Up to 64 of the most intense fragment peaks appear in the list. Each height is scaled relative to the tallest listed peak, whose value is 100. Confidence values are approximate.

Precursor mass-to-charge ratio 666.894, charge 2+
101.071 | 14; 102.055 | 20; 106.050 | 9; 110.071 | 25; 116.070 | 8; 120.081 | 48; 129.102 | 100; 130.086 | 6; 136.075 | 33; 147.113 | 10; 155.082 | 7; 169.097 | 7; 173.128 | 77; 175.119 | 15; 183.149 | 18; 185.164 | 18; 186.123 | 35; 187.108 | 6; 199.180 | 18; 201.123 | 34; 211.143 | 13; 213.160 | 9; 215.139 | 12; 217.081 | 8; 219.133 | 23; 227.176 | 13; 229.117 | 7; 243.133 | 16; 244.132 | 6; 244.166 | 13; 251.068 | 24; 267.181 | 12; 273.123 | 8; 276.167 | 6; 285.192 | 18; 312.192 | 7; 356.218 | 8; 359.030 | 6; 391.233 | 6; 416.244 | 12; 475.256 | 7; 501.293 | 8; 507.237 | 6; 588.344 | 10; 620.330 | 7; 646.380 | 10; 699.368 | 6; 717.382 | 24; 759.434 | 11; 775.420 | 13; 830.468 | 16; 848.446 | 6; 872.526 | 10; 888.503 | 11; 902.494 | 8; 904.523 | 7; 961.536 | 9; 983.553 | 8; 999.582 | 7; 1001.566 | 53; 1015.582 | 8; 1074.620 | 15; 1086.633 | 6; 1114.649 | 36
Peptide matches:
1. GKVPLTYLELLS (prob. 0.99)
Formula: C63H105N13O18 | Calculated monoisotopic mass: 1331.7701 Da | Share of listed intensity explained: 35% | Backbone bonds with an ion: 7 of 11 | From protein: Uncharacterized protein (pdam_00022817, A0A3M6U0L4) | Location: 372-383 | Residues the ladder does not order: G1-K2, P4-Y7
Interpreted peaks: [(106.050, "y1 +S"), (219.133, "y2 +L"), (186.123, "b2 +GK"), (285.192, "b3 +V"), (759.434, "b7"), (872.526, "b8 +L"), (1001.566, "b9 +E"), (501.293, "b9 2+"), (1114.649, "b10 +L"), (201.123, "y2-H2O"), (169.097, "b2-NH3"), (267.181, "b3-H2O"), (983.553, "b9-H2O"), (312.192, "internal PLT"), (356.218, "internal LEL"), (475.256, "internal PLTY"), (717.382, "internal PLTYLE"), (102.055, "imm(E)"), (136.075, "imm(Y)")]

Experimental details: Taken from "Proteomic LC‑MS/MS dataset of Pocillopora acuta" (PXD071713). organism=Pocillopora acuta. Sample conditions: material: whole larvae (pool of 10); time: planula larva. The digesting enzyme was trypsin. Tandem mass spectra were obtained on Q Exactive HF by means of HCD fragmentation.